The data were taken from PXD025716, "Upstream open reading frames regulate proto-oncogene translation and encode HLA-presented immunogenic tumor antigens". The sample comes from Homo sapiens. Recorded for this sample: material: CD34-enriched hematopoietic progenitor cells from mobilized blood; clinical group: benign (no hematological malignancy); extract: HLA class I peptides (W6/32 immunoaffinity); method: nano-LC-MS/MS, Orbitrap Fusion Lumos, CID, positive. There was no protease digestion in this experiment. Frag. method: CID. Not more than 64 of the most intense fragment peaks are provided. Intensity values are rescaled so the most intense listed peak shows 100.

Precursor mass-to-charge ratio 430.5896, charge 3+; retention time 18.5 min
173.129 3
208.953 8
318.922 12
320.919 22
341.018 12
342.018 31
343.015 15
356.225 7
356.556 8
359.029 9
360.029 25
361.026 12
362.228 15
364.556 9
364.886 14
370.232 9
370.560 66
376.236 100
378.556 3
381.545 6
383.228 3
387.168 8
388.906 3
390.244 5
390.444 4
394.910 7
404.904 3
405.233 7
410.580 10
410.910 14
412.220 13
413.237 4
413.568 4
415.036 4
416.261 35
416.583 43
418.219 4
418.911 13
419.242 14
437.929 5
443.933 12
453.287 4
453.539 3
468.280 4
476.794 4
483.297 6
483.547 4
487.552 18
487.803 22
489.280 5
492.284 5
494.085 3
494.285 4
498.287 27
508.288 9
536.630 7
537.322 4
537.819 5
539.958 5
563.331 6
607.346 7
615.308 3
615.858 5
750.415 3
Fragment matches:
- 378.556: y9³⁺
- 383.228: b6-NH3²⁺
- 468.280: b8-NH3²⁺
- 476.794: b8²⁺
- 489.280: y8²⁺
- 508.288: y4
- 750.415: y6
Suggested sequence: RRARLEGLRY, probability 90%
Mods: none; Chemical formula: C55H96N22O14; Precursor mass error: -0.5 ppm; Share of listed intensity explained: 4%; Backbone bonds with an ion: 5 of 9; From protein: Neurobeachin-like protein 2 (NBEAL2, Q6ZNJ1); Protein's organism: Homo sapiens; Measured neutral mass: 1288.747 Da